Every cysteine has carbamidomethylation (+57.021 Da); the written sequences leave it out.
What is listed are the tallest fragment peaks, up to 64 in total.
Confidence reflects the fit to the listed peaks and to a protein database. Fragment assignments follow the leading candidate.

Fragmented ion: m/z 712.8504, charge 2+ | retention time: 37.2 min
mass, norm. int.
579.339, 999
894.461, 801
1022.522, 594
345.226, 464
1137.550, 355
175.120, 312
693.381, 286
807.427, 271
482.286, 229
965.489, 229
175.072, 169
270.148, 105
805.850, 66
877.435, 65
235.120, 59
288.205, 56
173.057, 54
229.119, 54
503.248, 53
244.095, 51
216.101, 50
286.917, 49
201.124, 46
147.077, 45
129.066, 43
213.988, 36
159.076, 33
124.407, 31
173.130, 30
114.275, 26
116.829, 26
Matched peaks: 129.066 int(GA); 147.077 a2; 159.076 int(AS); 173.057 int(DG); 173.130 int(SL-CO); 175.072 b2; 175.120 y1; 201.124 int(SL); 216.101 int(GAS); 229.119 int(LD); 235.120 int(PH); 244.095 int(DGA); 270.148 b3-H2O; 288.205 y2; 345.226 y3; 482.286 y4; 503.248 y10-NH3^2; 579.339 y5; 693.381 y6; 807.427 y7; 877.435 y8-NH3; 894.461 y8; 965.489 y9; 1022.522 y10; 1137.550 y11
Sequence: SSLDGASNNPHGLR (0.99)
Cleavages seen: 12 of 13 | Protein match: Melanoma-associated antigen B10 (MAGEB10, Q96LZ2) | Precursor neutral mass: 1423.686 Da | Order not shown by the fragments: none

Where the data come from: Sample: Homo sapiens. Dissociation method: HCD.